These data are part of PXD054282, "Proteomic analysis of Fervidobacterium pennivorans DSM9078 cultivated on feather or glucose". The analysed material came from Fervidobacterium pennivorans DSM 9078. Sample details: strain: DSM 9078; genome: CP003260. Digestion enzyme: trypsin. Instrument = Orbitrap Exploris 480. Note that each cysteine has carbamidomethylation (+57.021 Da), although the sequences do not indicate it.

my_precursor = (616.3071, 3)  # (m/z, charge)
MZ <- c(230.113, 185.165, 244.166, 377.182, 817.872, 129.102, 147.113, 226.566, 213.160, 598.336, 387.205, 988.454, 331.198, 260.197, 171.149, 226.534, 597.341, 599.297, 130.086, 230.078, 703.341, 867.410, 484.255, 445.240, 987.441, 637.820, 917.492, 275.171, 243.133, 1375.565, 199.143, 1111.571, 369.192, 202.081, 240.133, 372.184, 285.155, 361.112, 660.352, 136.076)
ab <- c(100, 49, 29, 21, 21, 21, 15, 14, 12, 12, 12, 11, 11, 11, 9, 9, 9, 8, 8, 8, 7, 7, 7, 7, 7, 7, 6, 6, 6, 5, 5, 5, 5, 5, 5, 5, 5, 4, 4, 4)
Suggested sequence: LVNDMYGHEKGDEVLK
Probability correct: 0.99
Modifications: none; Molecular formula: C80H127N21O27S; Error: +3.4 ppm; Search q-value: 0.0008; Organism: Fervidobacterium pennivorans; Observed mass: 1845.899 Da; Stretches of unproven order: N3-D4, G7-H8, E9-K10, G11-V14
Peak assignments: 129.102 is y1-H2O+, 130.086 is y1-NH3+, 136.076 is immonium Y, 147.113 is y1+, 185.165 is a2+, 213.160 is b2+, 260.197 is y2+, 637.820 is y11++, 660.352 is y6+, 703.341 is y12++, 817.872 is y14++, 867.410 is y15++, 917.492 is y8+, 1111.571 is y10+